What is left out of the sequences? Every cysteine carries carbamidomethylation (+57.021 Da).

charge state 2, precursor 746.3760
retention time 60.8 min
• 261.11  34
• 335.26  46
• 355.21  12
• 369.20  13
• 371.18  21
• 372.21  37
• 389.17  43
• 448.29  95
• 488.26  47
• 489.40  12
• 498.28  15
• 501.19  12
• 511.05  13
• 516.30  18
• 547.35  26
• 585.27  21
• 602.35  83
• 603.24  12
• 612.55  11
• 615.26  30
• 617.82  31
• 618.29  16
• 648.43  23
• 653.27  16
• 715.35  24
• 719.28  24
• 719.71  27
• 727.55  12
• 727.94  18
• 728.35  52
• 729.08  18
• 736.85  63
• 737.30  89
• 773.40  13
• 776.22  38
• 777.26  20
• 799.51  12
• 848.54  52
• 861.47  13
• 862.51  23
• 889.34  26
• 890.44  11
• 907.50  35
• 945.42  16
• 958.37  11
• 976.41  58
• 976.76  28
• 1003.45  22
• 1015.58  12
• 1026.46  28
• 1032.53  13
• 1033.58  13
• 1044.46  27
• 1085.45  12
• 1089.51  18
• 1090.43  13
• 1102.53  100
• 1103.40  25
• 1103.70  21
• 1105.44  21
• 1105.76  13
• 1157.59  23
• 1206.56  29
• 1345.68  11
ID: ADVTEQEATVLTSK
Probability correct: 0.99
PTMs: none; Molecular formula: C62H106N16O26; Error: -6.0 ppm; Intensity explained: 36%; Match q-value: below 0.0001; Taxon: Prymnesium parvum; Observed mass: 1490.737 Da; Residues whose order the peaks leave open: A1-D2, T12-S13
Labelled peaks:
448.29 → y4
737.30 → parent-H2O 2+
976.41 → y9
848.54 → y8
335.26 → y3
1206.56 → y11
1026.46 → b10-H2O
1044.46 → b10
547.35 → y5
719.28 → y7
648.43 → y6
1157.59 → b11
1105.44 → y10
516.30 → b5
945.42 → b9
653.27 → y12 2+
498.28 → b5-H2O
369.20 → b4-H2O
773.40 → b7
1345.68 → b13

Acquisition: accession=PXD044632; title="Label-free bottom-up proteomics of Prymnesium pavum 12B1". Sample organism: Prymnesium parvum. Experimental condition: strain: 12B1; material: lyophilized cell pellet; extract: tryptic peptides (urea/SDS lysate). Peptides were generated by digestion with trypsin. The spectra come from Orbitrap Fusion, and fragmentation was by CID. Fragments were measured at unit resolution, so match them within 0.5 m/z.